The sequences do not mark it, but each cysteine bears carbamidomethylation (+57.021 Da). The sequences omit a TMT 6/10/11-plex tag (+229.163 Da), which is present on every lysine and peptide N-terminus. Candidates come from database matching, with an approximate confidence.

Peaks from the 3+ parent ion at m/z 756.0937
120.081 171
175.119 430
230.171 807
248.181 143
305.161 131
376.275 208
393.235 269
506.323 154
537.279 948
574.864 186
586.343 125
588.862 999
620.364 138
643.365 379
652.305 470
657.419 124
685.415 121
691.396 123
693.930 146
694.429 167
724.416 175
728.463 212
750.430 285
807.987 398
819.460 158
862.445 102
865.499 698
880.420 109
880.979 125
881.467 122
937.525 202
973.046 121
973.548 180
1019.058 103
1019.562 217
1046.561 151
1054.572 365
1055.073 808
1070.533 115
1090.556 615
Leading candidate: YLNAQKPLLDDSQFR, probability 0.99
Formula: C97[13C]8H166N24[15N]2O29
Theoretical neutral mass: 2265.2523 Da
Error: +3.1 ppm
Intensity explained: 68%
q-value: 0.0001
Protein: Carnitine O-palmitoyltransferase 2, mitochondrial (Cpt2, P18886)
Location: 64-78
Peak labels: b(6)^2 at 588.862 | y(4) at 537.279 | cleaved tag at 230.171 | b(11)^2 at 865.499 | y(9) at 1090.556 | y(5) at 652.305 | y(1) at 175.119 | b(10)^2 at 807.987 | b(1) at 393.235 | y(14)^2 at 937.525 | b(13)^2+i at 973.548 | y(10)^2 at 724.416 | immonium F at 120.081 | b(8)^2+i at 694.429 | b(5) at 819.460 | b(2) at 506.323 | b(8)^2 at 693.930 | b(3) at 620.364 | y(2)-NH3 at 305.161 | y(13)^2 at 880.979 | b(4) at 691.396 | b(8)-NH3^2 at 685.415 | b(13)^2 at 973.046 | y(7) at 880.420

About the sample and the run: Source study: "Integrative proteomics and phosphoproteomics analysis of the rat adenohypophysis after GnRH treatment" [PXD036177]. Organism(s): Rattus norvegicus. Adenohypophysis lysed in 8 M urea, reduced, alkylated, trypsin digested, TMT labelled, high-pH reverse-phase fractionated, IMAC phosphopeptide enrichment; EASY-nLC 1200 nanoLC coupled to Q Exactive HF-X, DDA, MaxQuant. Protein digestion was performed with trypsin. The peptide ions were fragmented by HCD.